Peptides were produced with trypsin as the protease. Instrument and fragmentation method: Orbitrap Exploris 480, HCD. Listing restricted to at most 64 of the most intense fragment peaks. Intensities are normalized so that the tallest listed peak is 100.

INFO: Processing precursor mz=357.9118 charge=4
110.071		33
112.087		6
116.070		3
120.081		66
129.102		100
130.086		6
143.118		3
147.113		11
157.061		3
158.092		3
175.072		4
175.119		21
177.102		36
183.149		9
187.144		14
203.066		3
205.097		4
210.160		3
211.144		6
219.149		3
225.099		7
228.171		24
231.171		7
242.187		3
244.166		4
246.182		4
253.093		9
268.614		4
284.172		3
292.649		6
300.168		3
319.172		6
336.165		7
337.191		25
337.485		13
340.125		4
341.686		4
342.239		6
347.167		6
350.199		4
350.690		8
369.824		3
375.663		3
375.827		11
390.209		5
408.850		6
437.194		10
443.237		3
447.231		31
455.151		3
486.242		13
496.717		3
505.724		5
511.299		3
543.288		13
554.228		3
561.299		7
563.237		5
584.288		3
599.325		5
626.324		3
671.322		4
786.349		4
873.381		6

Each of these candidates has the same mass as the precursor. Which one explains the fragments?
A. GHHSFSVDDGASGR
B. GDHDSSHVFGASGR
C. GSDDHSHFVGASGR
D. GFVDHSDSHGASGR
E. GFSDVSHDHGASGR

Final answer: D, GFVDHSDSHGASGR. Matching b and y ions: 5 for A, 4 for B, 4 for C, 17 for D and 8 for E.

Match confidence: 99%
Peak labels: imm(F) (120.081); a2 (177.102); imm(H) (110.071); y5 (447.231); y1 (175.119); y10+++ (337.485); y11+++ (375.827); y9++ (437.194); int. DH (253.093); int. HS (225.099); y7++ (336.165); imm(R-NH3) (112.087); y6++ (292.649); y9 (873.381); y12+++ (408.850); y3 (319.172); y10++ (505.724); y11++ (563.237); y4 (390.209); int. DHS (340.125); y7 (671.322); int. SD-CO (175.072); b2 (205.097); y8 (786.349); int. SD (203.066); y11-H2O++ (554.228); y1-NH3 (158.092); int. DHSD (455.151); y6 (584.288); y10-H2O++ (496.717)